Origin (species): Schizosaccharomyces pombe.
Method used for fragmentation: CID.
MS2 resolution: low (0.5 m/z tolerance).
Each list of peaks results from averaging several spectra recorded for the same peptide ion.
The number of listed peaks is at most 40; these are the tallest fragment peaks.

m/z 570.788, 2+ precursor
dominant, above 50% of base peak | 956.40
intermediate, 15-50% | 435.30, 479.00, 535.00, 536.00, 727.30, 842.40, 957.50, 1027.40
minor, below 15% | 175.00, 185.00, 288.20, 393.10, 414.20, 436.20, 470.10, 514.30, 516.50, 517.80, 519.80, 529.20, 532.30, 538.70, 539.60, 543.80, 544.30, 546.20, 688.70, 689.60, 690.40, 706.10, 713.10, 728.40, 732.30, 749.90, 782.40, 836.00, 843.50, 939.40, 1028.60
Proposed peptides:
1. IANDYEFLR | secure, 99%
Mods: none; Share of listed intensity explained: 65%; Protein: Glutathione synthetase large chain (gsa1, P35669); Residues whose order the peaks leave open: Y5-E6
What each peak is:
mz,ion
175.00,y1
288.20,y2
435.30,y3
727.30,y5
842.40,y6
956.40,y7
479.00,y7++
1027.40,y8
514.30,y8++
185.00,b2
414.20,b4
546.20,y4-H2O
939.40,y7-NH3
436.20,y3 iso1
728.40,y5 iso1
843.50,y6 iso1
957.50,y7 iso1
1028.60,y8 iso1